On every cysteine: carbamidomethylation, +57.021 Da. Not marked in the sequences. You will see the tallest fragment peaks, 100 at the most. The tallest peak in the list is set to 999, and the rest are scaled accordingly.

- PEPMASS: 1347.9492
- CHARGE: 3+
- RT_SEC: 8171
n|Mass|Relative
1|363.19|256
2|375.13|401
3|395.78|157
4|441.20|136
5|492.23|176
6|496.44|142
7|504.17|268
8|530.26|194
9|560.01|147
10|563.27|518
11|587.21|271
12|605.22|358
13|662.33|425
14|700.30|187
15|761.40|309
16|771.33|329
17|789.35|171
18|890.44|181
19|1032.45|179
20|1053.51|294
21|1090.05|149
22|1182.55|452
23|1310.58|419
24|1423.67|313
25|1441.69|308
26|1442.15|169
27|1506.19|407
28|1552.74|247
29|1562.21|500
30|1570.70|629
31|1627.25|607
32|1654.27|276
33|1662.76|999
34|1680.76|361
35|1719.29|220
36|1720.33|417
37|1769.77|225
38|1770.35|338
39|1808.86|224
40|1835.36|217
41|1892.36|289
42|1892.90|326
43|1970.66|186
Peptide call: MQDETIALEEDSADWEKELQQELQEYEVVAESEK - firm
Formula: C172H265N41O69S | Monoisotopic mass: 4040.8208 Da | Precursor error: +1.2 ppm | Share of listed intensity explained: 71% | Backbone bonds with an ion: 20 of 33 | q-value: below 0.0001 | Residues the ladder does not order: M1-D3, D11-E16, K17-L19, L23-Q24, S32-K34
Ion assignments:
363.19,y3
375.13,b3
492.23,y4
504.17,b4
563.27,y5
587.21,b5-H2O
605.22,b5
662.33,y6
700.30,b6-H2O
761.40,y7
771.33,b7-H2O
789.35,b7
890.44,y8
1053.51,y9
1090.05,y18++
1182.55,y10
1423.67,y12
1441.69,y24++
1506.19,y25++
1552.74,y13
1562.21,y26-NH3++
1570.70,y26++
1627.25,y27++
1654.27,y28-NH3++
1662.76,y28++
1719.29,y29++
1808.86,y15

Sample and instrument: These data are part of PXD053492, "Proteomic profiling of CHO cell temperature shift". Source organism: Cricetulus griseus. Experimental condition: strain: CHO-K1 (monoclonal antibody producing); material: cells; medium: SFM-II; treatment: 37 °C (no shift). The proteins were cleaved with trypsin. Instrument: Orbitrap Eclipse, HCD.